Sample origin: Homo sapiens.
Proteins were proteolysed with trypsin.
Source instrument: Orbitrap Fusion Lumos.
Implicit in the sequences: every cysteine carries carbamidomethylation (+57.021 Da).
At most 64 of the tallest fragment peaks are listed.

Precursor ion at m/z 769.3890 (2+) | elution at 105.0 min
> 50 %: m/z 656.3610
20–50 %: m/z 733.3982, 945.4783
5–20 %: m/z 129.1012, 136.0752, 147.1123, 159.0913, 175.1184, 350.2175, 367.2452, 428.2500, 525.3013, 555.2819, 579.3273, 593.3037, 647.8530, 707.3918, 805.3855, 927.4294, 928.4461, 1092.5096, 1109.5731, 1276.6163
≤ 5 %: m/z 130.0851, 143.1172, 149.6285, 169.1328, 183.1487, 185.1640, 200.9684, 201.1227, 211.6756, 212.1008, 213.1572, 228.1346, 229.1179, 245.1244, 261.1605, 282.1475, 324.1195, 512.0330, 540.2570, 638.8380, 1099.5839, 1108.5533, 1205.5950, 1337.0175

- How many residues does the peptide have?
  Its length is 13 residues.

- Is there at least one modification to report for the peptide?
  Yes, cyclisation to pyroglutamate on the N-terminus.

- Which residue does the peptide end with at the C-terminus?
  The residue is arginine (R).

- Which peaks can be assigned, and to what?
  y1 +R	175.1184
y6	733.3982
y8 +PD	945.4783
y11(2+) +PLR	656.3610
b3 +(pyro)-QDP	324.1195
b5 +LR	593.3037
b7 +PD	805.3855
b9 +TW	1092.5096
b10 +L	1205.5950
y2-17	245.1244
y8-17	928.4461
y11-17(2+)	647.8530
internal PLR	367.2452
internal PLRPD	579.3273
W immonium	159.0913

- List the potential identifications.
  (pyro)-QDPLRPDTWLASR
Match confidence: 0.99

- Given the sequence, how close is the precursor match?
  Taking 769.3915 as the calculated m/z, the error equals -3.3 ppm.

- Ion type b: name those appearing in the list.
  b3, b5, b7, b9 and b10.